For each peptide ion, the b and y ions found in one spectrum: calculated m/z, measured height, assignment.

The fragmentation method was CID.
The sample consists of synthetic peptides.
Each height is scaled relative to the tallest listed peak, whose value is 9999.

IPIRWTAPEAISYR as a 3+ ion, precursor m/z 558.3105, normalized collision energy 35
418.22; 9999 y(7) 2+ | 838.49; 5405 b(7) | 780.42; 3755 y(13) 2+ | 419.75; 2878 b(7) 2+ | 835.43; 2407 y(7) |
731.89; 2385 y(12) 2+ | 532.80; 1942 b(9) 2+ | 425.21; 1686 y(3) | 609.34; 1516 y(5) | 538.30; 1383 y(4) |
568.32; 1016 b(10) 2+ | 624.86; 838 b(11) 2+ | 453.74; 832 y(8) 2+ | 767.46; 557 b(6) | 738.38; 527 y(6) |
384.23; 410 b(6) 2+ | 338.18; 329 y(2) | 468.28; 326 b(8) 2+ | 675.35; 312 y(11) 2+ | 906.47; 297 y(8) |
480.33; 239 b(4) | 211.14; 187 b(2) | 369.69; 184 y(6) 2+ | 668.37; 160 b(12) 2+ | 1135.63; 133 b(10) |
269.65; 120 y(4) 2+ | 597.30; 101 y(10) 2+ | 666.41; 99 b(5) | 324.23; 99 b(3) | 175.12; 96 y(1) |
305.17; 67 y(5) 2+ | 504.26; 60 y(9) 2+ | 1064.59; 35 b(9) | 333.71; 14 b(5) 2+ | 240.67; 11 b(4) 2+ |
169.59; 9 y(2) 2+ | 213.11; 7 y(3) 2+

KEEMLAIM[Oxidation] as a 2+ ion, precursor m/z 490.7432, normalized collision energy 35
815.43; 9999 b(7) | 631.31; 6645 b(5) | 702.35; 5327 b(6) | 350.17; 5034 y(3) | 279.14; 4616 y(2) |
166.05; 4314 y(1) | 463.26; 1612 y(4) | 518.23; 1273 b(4) | 594.30; 511 y(5) | 387.19; 382 b(3) |
723.34; 273 y(6) | 408.22; 133 b(7) 2+ | 258.14; 115 b(2) | 852.38; 60 y(7) | 316.16; 33 b(5) 2+

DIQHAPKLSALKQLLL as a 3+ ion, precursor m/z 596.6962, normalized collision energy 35
828.99; 9999 b(15) 2+ | 772.45; 5400 b(14) 2+ | 531.29; 2298 b(10) 2+ | 716.46; 2265 y(13) 2+ | 587.83; 2264 b(11) 2+ |
565.27; 2047 b(5) | 651.88; 1626 b(12) 2+ | 452.26; 1354 b(8) 2+ | 885.58; 1044 y(8) | 727.51; 867 y(6) |
494.24; 754 b(4) | 229.12; 719 b(2) | 647.93; 716 y(12) 2+ | 612.41; 686 y(11) 2+ | 780.49; 684 y(14) 2+ |
790.42; 681 b(7) | 245.19; 652 y(2) | 614.42; 621 y(5) | 798.54; 604 y(7) | 443.29; 552 y(8) 2+ |
486.33; 490 y(4) | 395.71; 370 b(7) 2+ | 563.88; 340 y(10) 2+ | 357.18; 297 b(3) | 662.33; 259 b(6) |
998.66; 246 y(9) | 1174.66; 229 b(11) | 1061.57; 180 b(10) | 903.50; 135 b(8) | 358.27; 112 y(3) |
1223.81; 93 y(11) | 990.54; 88 b(9) | 364.26; 71 y(6) 2+ | 283.14; 35 b(5) 2+ | 1302.75; 14 b(12) |
1294.85; 11 y(12) | 1126.76; 7 y(10)

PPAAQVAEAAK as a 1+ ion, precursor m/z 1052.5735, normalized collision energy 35
906.47; 9999 b(10) | 764.39; 8544 b(8) | 835.43; 8349 b(9) | 635.35; 4045 b(7) | 564.31; 3713 b(6) |
858.47; 2744 y(9) | 465.25; 2549 b(5) | 955.52; 2193 y(10) | 787.43; 1181 y(8) | 337.19; 898 b(4) |
588.34; 716 y(6) | 716.39; 709 y(7) | 489.27; 479 y(5) | 418.23; 165 y(4)

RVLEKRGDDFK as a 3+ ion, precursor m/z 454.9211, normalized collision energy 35
535.29; 9999 b(9) 2+ | 433.23; 8129 y(7) 2+ | 294.18; 2778 y(2) | 498.30; 1819 b(4) | 477.78; 1196 b(8) 2+ |
626.40; 1063 b(5) | 608.83; 804 b(10) 2+ | 147.11; 729 y(1) | 554.29; 523 y(9) 2+ | 409.21; 415 y(3) |
391.75; 339 b(6) 2+ | 369.18; 211 y(6) 2+ | 369.26; 211 b(3) | 581.26; 206 y(5) | 185.13; 125 b(3) 2+ |
524.24; 116 y(4) | 865.45; 114 y(7) | 994.50; 93 y(8) | 256.18; 82 b(2) | 737.36; 77 y(6) |
249.66; 62 b(4) 2+ | 313.70; 52 b(5) 2+ | 1107.58; 19 y(9) | 839.52; 8 b(7)

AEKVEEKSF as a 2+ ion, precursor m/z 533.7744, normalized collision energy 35
433.73; 9999 y(7) 2+ | 738.37; 4328 y(6) | 814.43; 4323 b(7) | 451.23; 3571 b(8) 2+ | 428.25; 3484 b(4) |
639.30; 3349 y(5) | 253.12; 2375 y(2) | 510.26; 2152 y(4) | 866.46; 1716 y(7) | 557.29; 1672 b(5) |
686.34; 1525 b(6) | 381.21; 1183 y(3) | 498.26; 881 y(8) 2+ | 329.18; 788 b(3) | 407.72; 676 b(7) 2+ |
166.09; 626 y(1) | 201.09; 557 b(2) | 901.46; 379 b(8) | 995.50; 37 y(8) | 320.15; 21 y(5) 2+ |
279.15; 7 b(5) 2+

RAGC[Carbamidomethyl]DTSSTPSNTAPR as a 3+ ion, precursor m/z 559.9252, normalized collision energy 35
742.38; 9999 y(7) | 371.70; 7519 y(7) 2+ | 936.38; 3354 b(9) | 468.70; 3217 b(9) 2+ | 703.80; 2040 b(14) 2+ |
668.28; 1452 b(13) 2+ | 422.22; 1173 y(8) 2+ | 272.17; 969 y(2) | 748.30; 865 b(7) | 343.21; 828 y(3) |
835.34; 650 b(8) | 661.27; 597 b(6) | 843.43; 582 y(8) | 645.33; 544 y(6) | 444.26; 469 y(4) |
445.20; 382 b(4) | 465.74; 380 y(9) 2+ | 374.66; 354 b(7) 2+ | 617.76; 309 b(12) 2+ | 509.25; 306 y(10) 2+ |
517.22; 291 b(10) 2+ | 418.17; 265 b(8) 2+ | 930.46; 233 y(9) | 331.14; 227 b(6) 2+ | 1017.50; 84 y(10) |
752.33; 78 b(15) 2+ | 175.12; 53 y(1) | 285.17; 49 b(3) | 697.30; 42 y(13) 2+ | 761.33; 36 y(15) 2+ |
1120.47; 33 b(11) | 279.65; 32 y(5) 2+ | 323.17; 14 y(6) 2+ | 1033.44; 14 b(10) | 228.15; 8 b(2) |
558.30; 7 y(5) | 222.63; 2 y(4) 2+